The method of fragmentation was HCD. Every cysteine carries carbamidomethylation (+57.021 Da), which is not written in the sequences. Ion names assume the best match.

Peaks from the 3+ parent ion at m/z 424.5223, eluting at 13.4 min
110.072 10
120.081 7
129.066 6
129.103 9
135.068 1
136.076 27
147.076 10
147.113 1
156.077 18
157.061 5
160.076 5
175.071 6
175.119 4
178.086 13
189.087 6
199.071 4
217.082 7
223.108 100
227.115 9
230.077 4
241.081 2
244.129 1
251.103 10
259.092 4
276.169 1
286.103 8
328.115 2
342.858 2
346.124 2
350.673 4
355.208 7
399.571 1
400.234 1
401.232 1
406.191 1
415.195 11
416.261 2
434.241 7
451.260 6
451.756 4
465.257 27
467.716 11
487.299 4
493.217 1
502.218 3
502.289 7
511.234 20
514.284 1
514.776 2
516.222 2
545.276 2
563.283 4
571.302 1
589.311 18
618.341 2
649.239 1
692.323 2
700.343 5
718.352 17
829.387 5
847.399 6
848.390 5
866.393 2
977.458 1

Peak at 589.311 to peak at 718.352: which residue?
The residue matching the gap of 129.041 is glutamate (E), residue mass 129.043.

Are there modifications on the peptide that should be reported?
No, none.

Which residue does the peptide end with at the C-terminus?
Histidine [H].

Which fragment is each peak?
223.108 → a2
136.076 → Imm-Y
511.234 → y9++
589.311 → y5
156.077 → y1
718.352 → y6
467.716 → y8++
415.195 → y7-H2O++
110.072 → Imm-H
147.076 → internal-SS-CO
251.103 → b2
227.115 → y2
217.082 → internal-SE
355.208 → y3
434.241 → internal-SFKA
120.081 → Imm-F
175.071 → internal-SS
189.087 → internal-SE-CO
847.399 → y7
700.343 → y6-H2O
829.387 → y7-H2O
157.061 → internal-SS-H2O
259.092 → internal-EE
199.071 → internal-SE-H2O
350.673 → y6-H2O++
346.124 → internal-SEE
328.115 → internal-SEE-H2O
241.081 → internal-EE-H2O
571.302 → y5-H2O
276.169 → internal-FK

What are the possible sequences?
SYSSEESFKAH
Probability: 0.99

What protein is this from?
Zinc finger protein 408 (ZNF408, Q9H9D4), residues 389 to 399.

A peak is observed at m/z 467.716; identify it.
At m/z 467.716: y8++, corresponding to the last 8 residues (SEESFKAH), charge 2+.